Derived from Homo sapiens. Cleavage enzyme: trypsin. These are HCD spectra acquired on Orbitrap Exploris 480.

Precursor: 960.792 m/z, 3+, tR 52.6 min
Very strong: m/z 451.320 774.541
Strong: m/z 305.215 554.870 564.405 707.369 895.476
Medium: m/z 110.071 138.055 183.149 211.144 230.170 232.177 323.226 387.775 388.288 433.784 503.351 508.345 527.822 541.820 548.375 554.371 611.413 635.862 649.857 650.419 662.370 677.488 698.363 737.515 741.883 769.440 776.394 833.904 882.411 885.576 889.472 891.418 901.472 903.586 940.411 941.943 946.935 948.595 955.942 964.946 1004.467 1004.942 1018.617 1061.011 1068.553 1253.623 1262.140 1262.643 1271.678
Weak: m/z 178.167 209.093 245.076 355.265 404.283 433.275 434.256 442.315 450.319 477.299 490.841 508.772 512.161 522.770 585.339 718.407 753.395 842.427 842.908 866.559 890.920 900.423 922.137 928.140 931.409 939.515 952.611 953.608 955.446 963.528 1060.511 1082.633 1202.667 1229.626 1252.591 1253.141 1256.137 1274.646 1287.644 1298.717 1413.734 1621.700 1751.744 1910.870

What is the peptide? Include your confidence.
[+304.2071]-K[+304.2071]ESESEDS[+79.9663]S[+79.9663]DDEPLIK[+304.2071]
Posterior probability: 0.99

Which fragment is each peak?
451.320 = y1, 774.541 = y4, 564.405 = y2, 707.369 = b7^2+, 305.215 = tag ion, 885.576 = y5-H2O, 903.586 = y5, 541.820 = b4^2+, 649.857 = b6^2+, 677.488 = y3, 211.144 = internal-PL, 1018.617 = y6, 940.411 = b11-H3PO4^2+, 433.784 = b2^2+, 183.149 = internal-PL-CO, 741.883 = b8-H3PO4^2+, 737.515 = b1, 387.775 = y4^2+, 698.363 = b7-H2O^2+, 477.299 = b3^2+, 1082.633 = b4, 866.559 = b2, 585.339 = b5^2+, 928.140 = p-H3PO4^3+, 1413.734 = b7, 1298.717 = b6, 245.076 = internal-ED, 1202.667 = y8-H3PO4